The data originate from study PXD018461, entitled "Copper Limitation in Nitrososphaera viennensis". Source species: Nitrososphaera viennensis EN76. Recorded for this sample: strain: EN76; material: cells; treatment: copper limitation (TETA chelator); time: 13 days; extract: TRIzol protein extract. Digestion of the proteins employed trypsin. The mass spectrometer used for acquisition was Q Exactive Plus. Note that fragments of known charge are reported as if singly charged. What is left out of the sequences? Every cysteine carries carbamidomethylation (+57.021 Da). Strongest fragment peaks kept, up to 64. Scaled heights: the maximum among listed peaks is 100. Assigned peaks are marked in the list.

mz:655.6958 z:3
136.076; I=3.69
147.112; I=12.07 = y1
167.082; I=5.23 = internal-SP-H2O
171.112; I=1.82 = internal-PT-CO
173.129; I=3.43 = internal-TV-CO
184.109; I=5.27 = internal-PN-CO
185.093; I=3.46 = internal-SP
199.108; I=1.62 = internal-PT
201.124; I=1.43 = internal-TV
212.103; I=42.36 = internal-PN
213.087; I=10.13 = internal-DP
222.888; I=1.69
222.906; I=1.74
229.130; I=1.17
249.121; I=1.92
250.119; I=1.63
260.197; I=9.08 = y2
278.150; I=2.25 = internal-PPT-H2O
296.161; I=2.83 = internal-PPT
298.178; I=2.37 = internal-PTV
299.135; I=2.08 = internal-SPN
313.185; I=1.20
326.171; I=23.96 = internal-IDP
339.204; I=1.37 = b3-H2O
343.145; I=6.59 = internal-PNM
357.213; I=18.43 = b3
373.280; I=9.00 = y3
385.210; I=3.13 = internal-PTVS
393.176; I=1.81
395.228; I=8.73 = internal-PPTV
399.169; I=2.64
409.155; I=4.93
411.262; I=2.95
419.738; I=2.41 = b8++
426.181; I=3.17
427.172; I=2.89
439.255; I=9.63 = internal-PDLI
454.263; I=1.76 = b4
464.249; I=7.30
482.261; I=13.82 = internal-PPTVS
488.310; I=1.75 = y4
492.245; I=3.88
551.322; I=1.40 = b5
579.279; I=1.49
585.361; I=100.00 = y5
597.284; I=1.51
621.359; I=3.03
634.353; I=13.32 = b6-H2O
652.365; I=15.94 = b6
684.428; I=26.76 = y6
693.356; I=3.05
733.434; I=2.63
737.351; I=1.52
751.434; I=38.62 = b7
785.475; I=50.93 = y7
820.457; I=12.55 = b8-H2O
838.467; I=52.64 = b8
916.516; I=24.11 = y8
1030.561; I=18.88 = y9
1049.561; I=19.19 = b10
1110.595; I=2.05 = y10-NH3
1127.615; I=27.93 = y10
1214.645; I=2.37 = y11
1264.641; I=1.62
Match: KIDPPTVSPNMTVPDLIK, 0.99
Formula: C88H149N21O27S; Calculated mass: 1964.0652 Da; Precursor mass error: +0.2 ppm; Matched intensity: 91%; Bonds covered: 15 of 17; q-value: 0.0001; Protein: Deoxyhypusine synthase (dys1, A0A060HMS3)